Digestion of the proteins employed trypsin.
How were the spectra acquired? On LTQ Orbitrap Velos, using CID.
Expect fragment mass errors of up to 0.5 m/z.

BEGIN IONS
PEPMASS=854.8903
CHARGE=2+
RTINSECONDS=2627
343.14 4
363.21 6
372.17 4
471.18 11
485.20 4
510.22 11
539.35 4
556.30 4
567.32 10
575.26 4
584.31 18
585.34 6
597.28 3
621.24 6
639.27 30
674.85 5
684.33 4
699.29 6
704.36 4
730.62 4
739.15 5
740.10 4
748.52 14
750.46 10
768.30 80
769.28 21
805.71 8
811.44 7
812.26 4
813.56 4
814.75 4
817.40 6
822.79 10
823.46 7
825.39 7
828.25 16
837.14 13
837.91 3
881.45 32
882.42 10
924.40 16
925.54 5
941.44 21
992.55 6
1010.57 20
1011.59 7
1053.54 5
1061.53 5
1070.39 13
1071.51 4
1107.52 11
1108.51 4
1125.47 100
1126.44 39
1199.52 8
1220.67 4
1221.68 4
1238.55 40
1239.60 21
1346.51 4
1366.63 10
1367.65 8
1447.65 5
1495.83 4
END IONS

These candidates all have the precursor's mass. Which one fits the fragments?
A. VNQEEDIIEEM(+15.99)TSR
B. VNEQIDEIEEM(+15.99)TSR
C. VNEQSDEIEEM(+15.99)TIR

VNEQIDEIEEM(+15.99)TSR, labeled B. Matches (b and y ions) = 18 for A, 22 for B and 7 for C.

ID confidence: confident
Fragment ions: 363.21 [y3 +TSR], 510.22 [y4 +M(+15.99)], 639.27 [y5 +E], 768.30 [y6 +E], 881.45 [y7 +I], 1010.57 [y8 +E], 1125.47 [y9 +D], 1238.55 [y10 +I], 1366.63 [y11 +Q], 748.52 [y12^2 +E], 343.14 [b3 +VNE], 471.18 [b4 +Q], 584.31 [b5 +I], 699.29 [b6 +D], 828.25 [b7 +E], 941.44 [b8 +I], 1070.39 [b9 +E], 1199.52 [b10 +E], 1346.51 [b11 +M(+15.99)], 1447.65 [b12 +T], 621.24 [y5-18], 992.55 [y8-18], 1107.52 [y9-18], 1220.67 [y10-18], 567.32 [b5-17], 811.44 [b7-17], 924.40 [b8-17], 1053.54 [b9-17], 556.30 [a5], 585.34 [b5 iso1], 769.28 [y6 iso1], 812.26 [b7-17 iso1], 882.42 [y7 iso1], 925.54 [b8-17 iso1], 1011.59 [y8 iso1], 1071.51 [b9 iso1], 1126.44 [y9 iso1], 1239.60 [y10 iso1], 1367.65 [y11 iso1]